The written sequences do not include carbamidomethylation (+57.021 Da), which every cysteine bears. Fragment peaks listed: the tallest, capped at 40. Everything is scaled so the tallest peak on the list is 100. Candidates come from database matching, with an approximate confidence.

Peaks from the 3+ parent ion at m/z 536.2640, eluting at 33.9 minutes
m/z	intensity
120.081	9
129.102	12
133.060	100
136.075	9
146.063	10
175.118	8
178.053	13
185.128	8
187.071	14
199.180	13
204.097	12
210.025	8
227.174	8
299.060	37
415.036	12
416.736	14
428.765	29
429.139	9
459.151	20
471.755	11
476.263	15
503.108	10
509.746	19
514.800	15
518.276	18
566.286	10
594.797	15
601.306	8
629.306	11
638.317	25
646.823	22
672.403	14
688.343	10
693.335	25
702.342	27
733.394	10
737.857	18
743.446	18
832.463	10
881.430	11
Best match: LNSHMNALHLGSQAN
Reliability: 0.99
Mods: none | Molecular formula: C66H107N23O22S | Mass error: +1.2 ppm | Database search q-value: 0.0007 | Source protein: Glucose-6-phosphate 1-dehydrogenase (G6PD, P11413) | Observed mass: 1605.770 Da | Cleavage: one end was not made by the enzyme
Ions assigned: 133.060: y1, 185.128: internal-AL, 187.071: y2-NH3, 204.097: y2, 509.746: b9 2+, 566.286: b10 2+, 594.797: b11 2+, 629.306: b12-H2O 2+, 638.317: b12 2+, 693.335: b13-H2O 2+, 702.342: b13 2+, 737.857: b14 2+, 881.430: b8

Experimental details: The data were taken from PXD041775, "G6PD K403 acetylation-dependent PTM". The sample analysed here came from Homo sapiens. Anti-Flag immunoprecipitation of G6PD, SDS-PAGE band excision, DTT/iodoacetamide, in-gel trypsin digestion, C18 desalting; nano reversed-phase LC (Reprosil, 60 min gradient), Q Exactive Plus positive mode, top-10 HCD. Recorded for this sample: strain: HEK293T; material: immunoprecipitated Flag-tagged G6PD (gel band); extract: anti-Flag immunoprecipitation, in-gel tryptic digest. Enzyme used for proteolysis: trypsin. The technique used to fragment the peptides was HCD.